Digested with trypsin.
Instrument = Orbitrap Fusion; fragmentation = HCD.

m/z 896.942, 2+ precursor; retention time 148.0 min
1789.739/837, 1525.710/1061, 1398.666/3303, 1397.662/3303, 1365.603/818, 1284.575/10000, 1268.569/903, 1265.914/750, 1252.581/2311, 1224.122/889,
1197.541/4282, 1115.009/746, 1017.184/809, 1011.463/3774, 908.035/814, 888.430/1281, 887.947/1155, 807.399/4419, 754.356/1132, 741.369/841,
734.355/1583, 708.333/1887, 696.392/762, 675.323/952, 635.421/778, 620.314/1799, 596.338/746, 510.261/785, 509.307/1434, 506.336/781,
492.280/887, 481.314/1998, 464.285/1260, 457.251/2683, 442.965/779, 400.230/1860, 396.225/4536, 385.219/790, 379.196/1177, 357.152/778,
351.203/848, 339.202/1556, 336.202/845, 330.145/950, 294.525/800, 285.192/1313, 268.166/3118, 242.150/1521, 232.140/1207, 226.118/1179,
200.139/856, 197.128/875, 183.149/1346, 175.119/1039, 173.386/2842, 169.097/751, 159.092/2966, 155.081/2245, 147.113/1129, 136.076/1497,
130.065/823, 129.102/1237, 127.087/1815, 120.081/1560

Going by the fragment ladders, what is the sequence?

The precursor appears at m/z 896.942 with charge 2+; its neutral mass is 1791.869 Da.

y ions read from the C-terminal end; the starting point is water plus a proton (19.018):
y1 175.119: +156.101 = R
y2 232.140: +57.021 = G
y4 400.230: +168.090 = a gap that could be A + P
y5 457.251: +57.021 = G
y6 620.314: +163.063 = Y
y7 734.355: +114.041 = N
y9 1011.463: +277.108 = a gap that could be N + Y
y10 1197.541: +186.078 = W
y11 1284.575: +87.034 = S
y12 1397.662: +113.087 = L/I
y13 1525.710: +128.048 = Q
From: last y ion; to: whole peptide (MH+); difference: 267.17 = a gap, not read here

b series, N-terminal end first, starting from the mass of a proton (1.007):
b2 155.081: +154.074 = a gap that could be G + P
b3 268.166: +113.085 = L/I
b4 396.225: +128.059 = Q
b5 509.307: +113.082 = L/I
b6 596.338: +87.031 = S

These singly charged ions give only part of the sequence: <gap 154.074>LQLSW<gap 277.108>NYG<gap 168.090>GR. L = Leu or Ile.

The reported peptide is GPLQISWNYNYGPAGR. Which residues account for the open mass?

GP weighs 154.074, for the gap of 154.074.
NY weighs 277.106, for the gap of 277.108.
PA weighs 168.090, for the gap of 168.090.
The whole peptide comes to 1791.869 Da, against 1791.869 measured.

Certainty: near certain
Fragment matches:
* 175.119 = y1
* 232.140 = y2
* 400.230 = y4
* 457.251 = y5
* 620.314 = y6
* 734.355 = y7
* 1011.463 = y9
* 1197.541 = y10
* 1284.575 = y11
* 1397.662 = y12
* 1525.710 = y13
* 155.081 = b2
* 268.166 = b3
* 396.225 = b4
* 509.307 = b5
* 596.338 = b6
* 754.356 = y13-H2O++
* 379.196 = b4-NH3
* 492.280 = b5-NH3
* 127.087 = a2
* 481.314 = a5
* 888.430 = prec-NH3++
* 169.097 = internal PA
* 226.118 = internal GPA
* 242.150 = internal LQ
* 339.202 = internal PLQ
* 136.076 = imm(Y)
* 159.092 = imm(W)
* 1398.666 = y12 isotope